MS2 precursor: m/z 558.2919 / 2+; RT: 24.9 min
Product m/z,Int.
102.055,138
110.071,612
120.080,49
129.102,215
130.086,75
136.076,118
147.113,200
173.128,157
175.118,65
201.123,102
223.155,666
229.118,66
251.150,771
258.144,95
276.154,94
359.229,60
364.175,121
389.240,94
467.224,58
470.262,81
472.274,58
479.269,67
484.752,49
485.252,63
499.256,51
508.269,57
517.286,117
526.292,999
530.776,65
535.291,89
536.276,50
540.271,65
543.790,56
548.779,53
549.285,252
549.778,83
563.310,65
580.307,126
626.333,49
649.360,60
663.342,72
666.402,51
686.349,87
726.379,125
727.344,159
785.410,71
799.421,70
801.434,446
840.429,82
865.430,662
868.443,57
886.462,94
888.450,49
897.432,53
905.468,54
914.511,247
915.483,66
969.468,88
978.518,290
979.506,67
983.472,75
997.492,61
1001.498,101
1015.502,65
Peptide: HLSELM[Oxidation]LEK
How sure: 0.99
Molecular formula: C48H82N12O16S
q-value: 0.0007
Measured neutral mass: 1114.569 Da
Order not fixed by the main ion series: S3-E4
Ions assigned:
| m/z | ion |
|---|---|
| 102.06 | imm. E |
| 110.07 | imm. H |
| 129.10 | y_1-H2O |
| 130.09 | y_1-NH3 |
| 147.11 | y_1 |
| 173.13 | internal LS-CO |
| 201.12 | internal LS |
| 223.16 | a_2 |
| 251.15 | b_2 |
| 258.14 | y_2-H2O |
| 276.15 | y_2 |
| 364.18 | b_6^2 |
| 389.24 | y_3 |
| 467.22 | b_4 |
| 472.27 | y_4-CH4SO |
| 526.29 | precursor-CH4SO^2 |
| 536.28 | y_4 |
| 549.29 | precursor-H2O^2 |
| 549.78 | precursor-NH3^2 |
| 580.31 | b_5 |
| 649.36 | y_5 |
| 663.34 | b_6-CH4SO |
| 727.34 | b_6 |
| 801.43 | y_7-CH4SO |
| 840.43 | b_7 |
| 865.43 | y_7 |
| 905.47 | b_8-CH4SO |
| 914.51 | y_8-CH4SO |
| 969.47 | b_8 |
| 978.52 | y_8 |
| 979.51 | y_8 M+1 |

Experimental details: Sample conditions: run type: standard; material: synthetic tryptic peptide pool. The instrument in this experiment was Orbitrap Fusion ETD; ions were fragmented by HCD. These are synthetic peptides, not a digest.